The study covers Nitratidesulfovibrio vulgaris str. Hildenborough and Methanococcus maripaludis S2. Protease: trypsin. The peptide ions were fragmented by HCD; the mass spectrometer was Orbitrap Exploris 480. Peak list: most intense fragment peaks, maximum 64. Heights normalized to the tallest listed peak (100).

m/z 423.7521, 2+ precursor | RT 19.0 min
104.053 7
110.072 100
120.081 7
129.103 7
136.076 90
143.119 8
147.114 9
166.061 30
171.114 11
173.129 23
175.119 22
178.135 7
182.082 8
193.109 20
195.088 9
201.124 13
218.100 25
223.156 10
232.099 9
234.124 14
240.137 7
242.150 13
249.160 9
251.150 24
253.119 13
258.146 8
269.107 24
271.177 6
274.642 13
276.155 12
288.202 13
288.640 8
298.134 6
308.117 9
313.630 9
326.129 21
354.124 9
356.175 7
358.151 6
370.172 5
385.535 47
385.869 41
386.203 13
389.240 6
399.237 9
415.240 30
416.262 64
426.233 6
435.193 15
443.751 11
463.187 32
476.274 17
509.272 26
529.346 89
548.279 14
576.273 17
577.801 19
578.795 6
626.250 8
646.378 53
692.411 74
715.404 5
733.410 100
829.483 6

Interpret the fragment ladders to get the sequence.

Precursor: m/z 423.7521; charge: 2+; neutral mass: 845.490 Da.

The y series goes from the C-terminus, and its starting value is water plus a proton (19.018):
y1 147.114: +128.096 = K
y2 276.155: +129.041 = E
y3 389.240: +113.085 = L/I
y4 476.274: +87.034 = S
y6 646.378: +170.104 = possibly A + V, or G + L/I
y7 733.410: +87.032 = S
From the last y ion up to MH+: 113.09 = L/I

The b ladder begins at 1.007 (a proton) and is read from the N-terminus:
b2 201.124: +200.117 = possibly L/I + S, or T + V
b3 258.146: +57.022 = G

The complement of y 476.274 lies 113.08 from b 258.146: L/I

The peptide LSGLSIEK is the match, with a theoretical mass of 845.486 Da. The masses do not tell L from I, so that choice is not read from the ladders.

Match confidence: 99%
Identified fragments: 129.103: y1-H2O; 147.114: y1; 173.129: a2; 201.124: b2; 240.137: b3-H2O; 258.146: b3; 276.155: y2; 389.240: y3; 415.240: prec-NH3^2+; 476.274: y4; 646.378: y6; 715.404: y7-H2O; 733.410: y7
Probable second peptide in the scan: IHMGHYLQIR [z=3] - 175.119: y1; 251.150: b2; 288.202: y2; 416.262: y3; 529.346: y4; 576.273: b5; 692.411: y5